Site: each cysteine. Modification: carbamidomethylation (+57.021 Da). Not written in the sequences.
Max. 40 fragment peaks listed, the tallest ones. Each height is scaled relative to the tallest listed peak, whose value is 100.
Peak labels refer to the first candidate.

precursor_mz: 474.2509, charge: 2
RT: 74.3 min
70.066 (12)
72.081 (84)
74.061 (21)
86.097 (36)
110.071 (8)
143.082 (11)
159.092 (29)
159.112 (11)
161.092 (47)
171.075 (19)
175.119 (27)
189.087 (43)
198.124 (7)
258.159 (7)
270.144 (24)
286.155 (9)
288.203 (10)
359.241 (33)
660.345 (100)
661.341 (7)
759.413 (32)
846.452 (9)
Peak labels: 175.119 = y1 | 359.241 = y3 | 660.345 = y5 | 759.413 = y6 | 846.452 = y7 | 189.087 = b2 | 171.075 = b2-H2O | 270.144 = b3-H2O | 74.061 = a1 | 161.092 = a2 | 258.159 = internal VW-CO | 286.155 = internal VW | 72.081 = imm V | 86.097 = imm L/I | 159.092 = imm W
Putative IDs:
#1 TSVWDLAR 0.99
PTMs: none
Chemical formula: C42H66N12O13
Calculated mass: 946.4872 Da

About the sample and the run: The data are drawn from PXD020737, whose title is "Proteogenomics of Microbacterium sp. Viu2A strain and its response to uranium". organism=Microbacterium sp. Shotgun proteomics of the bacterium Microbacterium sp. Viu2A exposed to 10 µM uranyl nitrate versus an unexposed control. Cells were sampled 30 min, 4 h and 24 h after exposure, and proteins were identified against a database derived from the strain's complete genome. Recorded for this sample: strain: Viu2A. Cleavage enzyme: trypsin. Data were collected on Q Exactive HF.